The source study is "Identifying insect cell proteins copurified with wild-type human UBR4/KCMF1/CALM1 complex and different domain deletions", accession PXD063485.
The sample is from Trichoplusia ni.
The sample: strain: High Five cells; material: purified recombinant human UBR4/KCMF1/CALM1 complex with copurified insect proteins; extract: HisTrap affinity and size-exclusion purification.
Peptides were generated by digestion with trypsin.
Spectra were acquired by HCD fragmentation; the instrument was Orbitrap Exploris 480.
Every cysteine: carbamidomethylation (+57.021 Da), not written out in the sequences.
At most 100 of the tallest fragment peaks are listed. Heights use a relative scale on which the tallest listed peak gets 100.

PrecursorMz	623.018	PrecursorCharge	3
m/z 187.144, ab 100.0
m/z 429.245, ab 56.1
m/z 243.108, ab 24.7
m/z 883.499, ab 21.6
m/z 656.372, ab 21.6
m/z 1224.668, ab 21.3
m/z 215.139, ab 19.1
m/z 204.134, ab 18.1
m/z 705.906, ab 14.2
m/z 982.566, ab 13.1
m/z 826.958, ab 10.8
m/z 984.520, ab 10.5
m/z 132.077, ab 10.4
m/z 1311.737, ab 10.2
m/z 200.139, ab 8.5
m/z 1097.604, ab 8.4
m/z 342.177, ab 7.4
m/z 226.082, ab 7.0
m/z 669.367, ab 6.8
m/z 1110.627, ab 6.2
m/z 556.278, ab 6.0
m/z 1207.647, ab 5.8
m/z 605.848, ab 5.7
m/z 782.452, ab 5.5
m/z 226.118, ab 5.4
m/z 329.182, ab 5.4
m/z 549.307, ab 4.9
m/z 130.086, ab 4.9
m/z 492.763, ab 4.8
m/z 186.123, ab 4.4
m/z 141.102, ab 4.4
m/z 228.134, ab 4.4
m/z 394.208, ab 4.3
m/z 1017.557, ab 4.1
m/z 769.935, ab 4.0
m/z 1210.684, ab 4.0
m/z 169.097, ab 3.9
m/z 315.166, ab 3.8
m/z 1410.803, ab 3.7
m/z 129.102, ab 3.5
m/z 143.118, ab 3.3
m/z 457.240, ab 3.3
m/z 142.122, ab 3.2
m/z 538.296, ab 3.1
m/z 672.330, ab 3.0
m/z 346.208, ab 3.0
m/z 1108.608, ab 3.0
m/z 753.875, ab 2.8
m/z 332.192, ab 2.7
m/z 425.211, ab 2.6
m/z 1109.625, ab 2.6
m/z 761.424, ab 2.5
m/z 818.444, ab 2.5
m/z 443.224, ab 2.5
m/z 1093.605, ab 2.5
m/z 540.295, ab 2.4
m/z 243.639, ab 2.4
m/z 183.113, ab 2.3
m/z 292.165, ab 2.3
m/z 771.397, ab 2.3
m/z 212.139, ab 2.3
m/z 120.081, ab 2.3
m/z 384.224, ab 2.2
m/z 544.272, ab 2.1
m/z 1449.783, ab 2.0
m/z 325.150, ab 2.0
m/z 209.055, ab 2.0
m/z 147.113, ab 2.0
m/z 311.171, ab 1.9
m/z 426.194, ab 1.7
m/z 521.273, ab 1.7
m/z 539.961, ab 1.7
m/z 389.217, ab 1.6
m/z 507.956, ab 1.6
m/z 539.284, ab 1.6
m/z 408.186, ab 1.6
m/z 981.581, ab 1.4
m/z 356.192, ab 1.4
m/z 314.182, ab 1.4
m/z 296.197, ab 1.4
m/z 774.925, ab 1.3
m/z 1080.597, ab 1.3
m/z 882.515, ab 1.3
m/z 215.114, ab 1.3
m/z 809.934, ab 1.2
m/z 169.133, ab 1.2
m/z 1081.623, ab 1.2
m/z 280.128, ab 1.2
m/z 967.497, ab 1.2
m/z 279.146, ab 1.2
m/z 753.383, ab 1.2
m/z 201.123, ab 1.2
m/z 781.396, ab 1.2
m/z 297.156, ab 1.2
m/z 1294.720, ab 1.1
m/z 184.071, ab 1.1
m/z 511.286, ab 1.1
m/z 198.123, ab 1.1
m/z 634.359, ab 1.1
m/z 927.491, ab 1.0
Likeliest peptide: none found
Measured neutral mass: 1866.032 Da